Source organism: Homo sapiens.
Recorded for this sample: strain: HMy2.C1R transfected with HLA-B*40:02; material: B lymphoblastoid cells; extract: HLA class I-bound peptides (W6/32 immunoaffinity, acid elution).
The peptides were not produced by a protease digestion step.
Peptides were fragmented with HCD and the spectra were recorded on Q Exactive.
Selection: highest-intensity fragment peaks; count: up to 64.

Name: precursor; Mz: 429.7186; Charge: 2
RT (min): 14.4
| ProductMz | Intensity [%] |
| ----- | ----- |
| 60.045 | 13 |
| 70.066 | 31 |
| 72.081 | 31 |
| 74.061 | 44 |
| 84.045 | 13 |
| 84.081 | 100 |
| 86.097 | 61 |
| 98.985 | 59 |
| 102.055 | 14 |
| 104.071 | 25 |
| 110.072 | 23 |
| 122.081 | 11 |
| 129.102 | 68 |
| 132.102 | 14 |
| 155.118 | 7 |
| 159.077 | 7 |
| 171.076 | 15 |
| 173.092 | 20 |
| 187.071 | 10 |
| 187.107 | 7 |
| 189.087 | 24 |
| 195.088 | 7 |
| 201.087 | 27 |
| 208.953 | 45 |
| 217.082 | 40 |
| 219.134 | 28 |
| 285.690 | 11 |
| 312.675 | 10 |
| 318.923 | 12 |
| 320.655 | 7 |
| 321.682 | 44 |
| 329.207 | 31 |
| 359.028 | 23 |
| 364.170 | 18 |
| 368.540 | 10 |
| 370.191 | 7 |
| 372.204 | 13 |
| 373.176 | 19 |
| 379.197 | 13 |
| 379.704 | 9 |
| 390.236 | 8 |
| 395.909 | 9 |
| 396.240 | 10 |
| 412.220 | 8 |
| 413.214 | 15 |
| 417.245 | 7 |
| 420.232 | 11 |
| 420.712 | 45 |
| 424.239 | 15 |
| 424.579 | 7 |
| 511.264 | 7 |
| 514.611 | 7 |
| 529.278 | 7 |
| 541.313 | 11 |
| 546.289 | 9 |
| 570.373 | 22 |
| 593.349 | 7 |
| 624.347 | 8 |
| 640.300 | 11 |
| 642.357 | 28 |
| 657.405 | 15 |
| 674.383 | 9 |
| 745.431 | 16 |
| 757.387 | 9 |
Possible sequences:
1. TDTKGHSL, probability 0.99
Modified residues: none | Formula: C35H59N11O14 | Theoretical neutral mass: 857.4243 Da | Precursor mass error: -1.9 ppm | Bond coverage: 6 of 7 | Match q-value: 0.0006 | From protein: Protein mono-ADP-ribosyltransferase PARP14 (PARP14, Q460N5) | Residues the ladder does not order: G5-H6
Fragment ions: 60.045: immonium S | 74.061: a1 | 84.081: immonium K-NH3 | 86.097: immonium L/I | 110.072: immonium H | 132.102: y1 | 189.087: a2 | 217.082: b2 | 219.134: y2 | 312.675: y6-H2O 2+ | 320.655: b6 2+ | 321.682: y6 2+ | 364.170: b7 2+ | 370.191: y7-H2O 2+ | 379.197: y7 2+ | 413.214: y4 | 420.712: precursor-H2O 2+ | 541.313: y5 | 624.347: y6-H2O | 640.300: b6 | 642.357: y6 | 757.387: y7